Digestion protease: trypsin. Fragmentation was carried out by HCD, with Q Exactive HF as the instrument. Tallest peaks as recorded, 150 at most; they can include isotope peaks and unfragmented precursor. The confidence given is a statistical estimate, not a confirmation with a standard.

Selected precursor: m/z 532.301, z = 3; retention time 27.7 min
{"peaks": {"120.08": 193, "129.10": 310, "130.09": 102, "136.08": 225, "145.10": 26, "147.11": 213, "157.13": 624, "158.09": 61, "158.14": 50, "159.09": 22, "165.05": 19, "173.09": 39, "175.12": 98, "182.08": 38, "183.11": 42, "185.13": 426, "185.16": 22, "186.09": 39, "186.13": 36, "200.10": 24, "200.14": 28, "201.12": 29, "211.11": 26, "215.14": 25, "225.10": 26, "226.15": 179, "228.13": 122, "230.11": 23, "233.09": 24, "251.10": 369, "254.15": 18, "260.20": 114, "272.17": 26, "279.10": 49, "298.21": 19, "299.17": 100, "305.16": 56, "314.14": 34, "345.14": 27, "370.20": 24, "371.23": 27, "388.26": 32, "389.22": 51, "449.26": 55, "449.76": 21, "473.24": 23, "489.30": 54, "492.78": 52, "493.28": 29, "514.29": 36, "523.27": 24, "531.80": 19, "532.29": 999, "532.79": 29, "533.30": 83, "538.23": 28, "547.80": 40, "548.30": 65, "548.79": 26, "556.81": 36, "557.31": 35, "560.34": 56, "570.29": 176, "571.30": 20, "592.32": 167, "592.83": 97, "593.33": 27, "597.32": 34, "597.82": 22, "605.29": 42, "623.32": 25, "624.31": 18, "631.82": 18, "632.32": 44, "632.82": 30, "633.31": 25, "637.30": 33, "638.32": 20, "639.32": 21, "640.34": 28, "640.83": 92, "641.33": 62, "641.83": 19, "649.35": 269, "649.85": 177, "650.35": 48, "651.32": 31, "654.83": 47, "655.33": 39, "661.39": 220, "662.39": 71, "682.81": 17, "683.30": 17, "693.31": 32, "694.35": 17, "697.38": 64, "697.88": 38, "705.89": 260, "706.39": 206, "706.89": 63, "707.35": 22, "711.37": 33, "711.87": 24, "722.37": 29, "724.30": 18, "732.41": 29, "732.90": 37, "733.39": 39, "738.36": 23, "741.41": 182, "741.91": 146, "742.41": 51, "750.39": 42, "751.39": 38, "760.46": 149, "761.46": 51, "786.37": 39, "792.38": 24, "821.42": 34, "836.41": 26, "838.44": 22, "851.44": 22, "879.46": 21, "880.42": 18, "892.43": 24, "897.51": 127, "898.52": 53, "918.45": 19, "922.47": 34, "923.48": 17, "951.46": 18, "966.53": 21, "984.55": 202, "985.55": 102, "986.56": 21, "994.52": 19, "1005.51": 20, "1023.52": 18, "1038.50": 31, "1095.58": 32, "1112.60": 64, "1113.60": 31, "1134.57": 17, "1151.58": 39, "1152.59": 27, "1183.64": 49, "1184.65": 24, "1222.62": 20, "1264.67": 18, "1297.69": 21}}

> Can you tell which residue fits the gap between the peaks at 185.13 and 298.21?
Observed 113.08, residue mass 113.08, matched to leucine or isoleucine (L/I).

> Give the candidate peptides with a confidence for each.
LALNAQSHVTATQLK 99%

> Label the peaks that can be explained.
129.10 (y1-H2O), 130.09 (y1-NH3), 145.10 (int. TA-CO), 147.11 (y1), 157.13 (a2), 158.09 (int. NA-CO), 158.14 (a2+i), 173.09 (int. TA), 183.11 (int. VT-H2O), 185.13 (b2), 186.09 (int. NA), 186.13 (b2+i), 200.10 (int. AQ), 200.14 (int. LN-CO), 201.12 (int. VT), 225.10 (int. SH), 228.13 (int. LN), 230.11 (int. TQ), 260.20 (y2), 298.21 (b3), 299.17 (int. ALN), 314.14 (int. NAQ), 371.23 (y3-NH3), 388.26 (y3), 449.26 (y8(2+)), 449.76 (y8(2+)+i), 489.30 (y4), 492.78 (y9(2+)), 493.28 (y9(2+)+i), 547.80 (y10-H2O(2+)), 548.30 (y10-NH3(2+)), 548.79 (y10-NH3(2+)+i), 556.81 (y10(2+)), 557.31 (y10(2+)+i), 560.34 (y5), 592.32 (y11(2+)), 592.83 (y11(2+)+i), 593.33 (y11(2+)+2i), 640.34 (y12-H2O(2+)), 640.83 (y12-NH3(2+)), 641.33 (y12-NH3(2+)+i), 641.83 (y12-NH3(2+)+2i), 649.35 (y12(2+)), 649.85 (y12(2+)+i), 650.35 (y12(2+)+2i), 661.39 (y6), 662.39 (y6+i), 697.38 (y13-NH3(2+)), 697.88 (y13-NH3(2+)+i), 705.89 (y13(2+)), 706.39 (y13(2+)+i), 706.89 (y13(2+)+2i), 732.41 (y14-H2O(2+)), 732.90 (y14-NH3(2+)), 733.39 (y14-NH3(2+)+i), 741.41 (y14(2+)), 741.91 (y14(2+)+i), 742.41 (y14(2+)+2i), 760.46 (y7), 761.46 (y7+i), 897.51 (y8), 898.52 (y8+i), 966.53 (y9-H2O), 984.55 (y9), 985.55 (y9+i), 986.56 (y9+2i), 1095.58 (y10-NH3), 1112.60 (y10), 1113.60 (y10+i), 1183.64 (y11), 1184.65 (y11+i), 1297.69 (y12)

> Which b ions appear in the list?
b2 and b3.

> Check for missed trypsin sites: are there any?
No, none.